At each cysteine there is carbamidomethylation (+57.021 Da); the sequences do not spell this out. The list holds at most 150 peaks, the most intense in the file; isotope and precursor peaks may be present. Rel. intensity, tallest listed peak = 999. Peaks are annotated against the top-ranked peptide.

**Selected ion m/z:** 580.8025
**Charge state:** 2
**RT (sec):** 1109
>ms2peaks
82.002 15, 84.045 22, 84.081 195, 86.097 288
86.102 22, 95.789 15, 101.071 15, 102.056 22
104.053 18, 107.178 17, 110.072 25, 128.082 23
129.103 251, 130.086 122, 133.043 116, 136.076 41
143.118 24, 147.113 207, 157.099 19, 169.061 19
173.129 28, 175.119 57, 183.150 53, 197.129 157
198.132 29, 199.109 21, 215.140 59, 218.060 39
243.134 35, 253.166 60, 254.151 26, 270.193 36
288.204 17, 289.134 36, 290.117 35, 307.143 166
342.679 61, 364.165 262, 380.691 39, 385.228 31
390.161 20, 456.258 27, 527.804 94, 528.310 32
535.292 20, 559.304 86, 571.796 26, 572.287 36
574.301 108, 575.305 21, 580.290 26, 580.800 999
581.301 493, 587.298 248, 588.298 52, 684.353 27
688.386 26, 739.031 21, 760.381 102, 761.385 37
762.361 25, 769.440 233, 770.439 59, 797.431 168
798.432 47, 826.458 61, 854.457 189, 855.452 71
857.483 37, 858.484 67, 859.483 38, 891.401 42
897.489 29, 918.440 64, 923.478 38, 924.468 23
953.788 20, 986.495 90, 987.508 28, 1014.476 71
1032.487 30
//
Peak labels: 147.11 (y1) | 307.14 (y2) | 364.17 (y3) | 574.30 (y5) | 762.36 (y7) | 891.40 (y8) | 270.19 (b2) | 456.26 (b4) | 587.30 (b5) | 684.35 (b6) | 342.68 (b6(2+)) | 797.43 (b7) | 854.46 (b8) | 1014.48 (b9) | 129.10 (y1-H2O) | 130.09 (y1-NH3) | 289.13 (y2-H2O) | 290.12 (y2-NH3) | 253.17 (b2-NH3) | 559.30 (a5) | 769.44 (a7) | 826.46 (a8) | 986.50 (a9) | 571.80 (precursor-H2O(2+)) | 572.29 (precursor-NH3(2+)) | 580.80 (precursor(2+)) | 218.06 (internal-GC) | 84.05 (Imm-E-H2O) | 84.08 (Imm-K-NH3) | 86.10 (Imm-L/I) | 102.06 (Imm-E) | 104.05 (Imm-M) | 133.04 (Imm-C(cam)) | 575.31 (y5 M+1) | 581.30 (precursor(2+) M+1) | 588.30 (b5 M+1) | 770.44 (a7 M+1) | 798.43 (b7 M+1)
Potential peptides:
#1 LREGMPIGCK, probability 0.99
Theoretical neutral mass: 1159.5842 Da; Protein: Large ribosomal subunit protein uL5 (rplE, B0MGU9); Measured neutral mass: 1159.590 Da; Order not shown by the fragments: L1-R2

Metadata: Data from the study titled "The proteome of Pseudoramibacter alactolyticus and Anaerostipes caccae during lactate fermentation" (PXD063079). Organisms in this study: Anaerostipes caccae and Pseudoramibacter alactolyticus. Sample details: material: cells; time: mid-exponential phase. Digestion: trypsin. Acquisition: HCD on Q Exactive.